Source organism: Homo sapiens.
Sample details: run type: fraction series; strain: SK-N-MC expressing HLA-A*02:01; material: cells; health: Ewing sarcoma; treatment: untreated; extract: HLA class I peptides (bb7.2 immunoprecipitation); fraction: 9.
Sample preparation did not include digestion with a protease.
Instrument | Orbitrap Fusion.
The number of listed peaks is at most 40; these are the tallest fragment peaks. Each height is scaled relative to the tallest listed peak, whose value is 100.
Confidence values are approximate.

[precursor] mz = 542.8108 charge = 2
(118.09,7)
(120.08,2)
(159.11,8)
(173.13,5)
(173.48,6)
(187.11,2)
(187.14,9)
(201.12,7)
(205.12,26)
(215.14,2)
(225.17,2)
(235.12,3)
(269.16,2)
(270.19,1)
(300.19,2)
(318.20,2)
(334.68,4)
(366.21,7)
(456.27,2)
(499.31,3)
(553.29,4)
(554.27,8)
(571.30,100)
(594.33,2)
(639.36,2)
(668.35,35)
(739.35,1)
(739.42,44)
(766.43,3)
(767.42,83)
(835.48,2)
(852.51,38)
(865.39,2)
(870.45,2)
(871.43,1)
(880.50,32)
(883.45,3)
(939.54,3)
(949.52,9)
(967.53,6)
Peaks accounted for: [(118.09, "y1"), (205.12, "y2"), (318.20, "y3"), (270.19, "b2"), (456.27, "b3"), (571.30, "b4"), (668.35, "b5"), (334.68, "b5 2+"), (767.42, "b6"), (880.50, "b7"), (967.53, "b8"), (187.11, "y2-H2O"), (300.19, "y3-H2O"), (553.29, "b4-H2O"), (554.27, "b4-NH3"), (949.52, "b8-H2O"), (739.42, "a6"), (852.51, "a7"), (939.54, "a8"), (173.13, "int LS-CO"), (201.12, "int LS")]
Peptide matches:
  RIWDPVLSV	99%
Modifications: none
Mass error: -0.6 ppm
Backbone bonds with an ion: 7 of 8
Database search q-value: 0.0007
Species: Homo sapiens